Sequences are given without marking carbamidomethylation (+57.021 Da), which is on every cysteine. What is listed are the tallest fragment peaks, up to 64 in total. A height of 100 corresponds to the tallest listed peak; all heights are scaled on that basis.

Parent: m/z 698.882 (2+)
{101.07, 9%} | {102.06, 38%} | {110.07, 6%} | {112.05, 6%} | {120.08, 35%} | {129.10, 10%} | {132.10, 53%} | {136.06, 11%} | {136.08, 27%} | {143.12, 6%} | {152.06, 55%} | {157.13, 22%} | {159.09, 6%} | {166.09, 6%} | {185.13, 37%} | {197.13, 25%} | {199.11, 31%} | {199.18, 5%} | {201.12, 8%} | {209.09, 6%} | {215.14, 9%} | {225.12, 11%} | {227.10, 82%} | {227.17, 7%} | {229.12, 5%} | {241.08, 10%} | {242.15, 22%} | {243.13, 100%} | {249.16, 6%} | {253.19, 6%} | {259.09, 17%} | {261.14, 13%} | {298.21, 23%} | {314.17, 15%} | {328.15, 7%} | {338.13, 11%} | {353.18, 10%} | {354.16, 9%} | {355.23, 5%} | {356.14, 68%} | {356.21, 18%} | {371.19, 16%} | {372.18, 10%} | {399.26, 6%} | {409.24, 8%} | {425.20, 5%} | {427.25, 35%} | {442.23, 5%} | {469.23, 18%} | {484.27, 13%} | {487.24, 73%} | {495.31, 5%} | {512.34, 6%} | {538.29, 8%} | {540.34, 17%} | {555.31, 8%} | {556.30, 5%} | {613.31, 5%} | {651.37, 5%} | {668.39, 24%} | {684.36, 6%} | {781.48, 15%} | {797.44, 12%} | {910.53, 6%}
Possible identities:
* ALLELQLEPEEL, uncertain
* ALLELQLEPEEI, uncertain
Observed mass: 1395.749 Da
Matched peaks for the leading candidate:
{101.07, 9%} immonium Q | {102.06, 38%} immonium E | {110.07, 6%} n/a | {112.05, 6%} n/a | {120.08, 35%} n/a | {129.10, 10%} n/a | {132.10, 53%} y1 | {136.06, 11%} n/a | {136.08, 27%} n/a | {143.12, 6%} n/a | {152.06, 55%} n/a | {157.13, 22%} a2 | {159.09, 6%} n/a | {166.09, 6%} n/a | {185.13, 37%} b2 | {197.13, 25%} n/a | {199.11, 31%} n/a | {199.18, 5%} n/a | {201.12, 8%} n/a | {209.09, 6%} n/a | {215.14, 9%} n/a | {225.12, 11%} n/a | {227.10, 82%} n/a | {227.17, 7%} n/a | {229.12, 5%} n/a | {241.08, 10%} n/a | {242.15, 22%} n/a | {243.13, 100%} y2-H2O | {249.16, 6%} n/a | {253.19, 6%} n/a | {259.09, 17%} n/a | {261.14, 13%} y2 | {298.21, 23%} b3 | {314.17, 15%} n/a | {328.15, 7%} n/a | {338.13, 11%} int. EPE-H2O | {353.18, 10%} int. ELQ-H2O | {354.16, 9%} n/a | {355.23, 5%} int. LQL | {356.14, 68%} int. EPE | {356.21, 18%} n/a | {371.19, 16%} int. ELQ | {372.18, 10%} y3-H2O | {399.26, 6%} a4 | {409.24, 8%} b4-H2O | {425.20, 5%} n/a | {427.25, 35%} b4 | {442.23, 5%} n/a | {469.23, 18%} y4-H2O | {484.27, 13%} int. LELQ | {487.24, 73%} y4 | {495.31, 5%} n/a | {512.34, 6%} a5 | {538.29, 8%} n/a | {540.34, 17%} b5 | {555.31, 8%} n/a | {556.30, 5%} n/a | {613.31, 5%} n/a | {651.37, 5%} b6-NH3 | {668.39, 24%} b6 | {684.36, 6%} n/a | {781.48, 15%} b7 | {797.44, 12%} n/a | {910.53, 6%} b8

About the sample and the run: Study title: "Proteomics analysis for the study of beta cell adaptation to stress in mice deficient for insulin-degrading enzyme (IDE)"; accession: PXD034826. Biological source: Mus musculus. Experimental condition: strain: NOD; material: pancreatic islets. The protease here was trypsin. Instrument | timsTOF. The peak lists were processed by MaxQuant, which moves fragments of known charge to their 1+ m/z.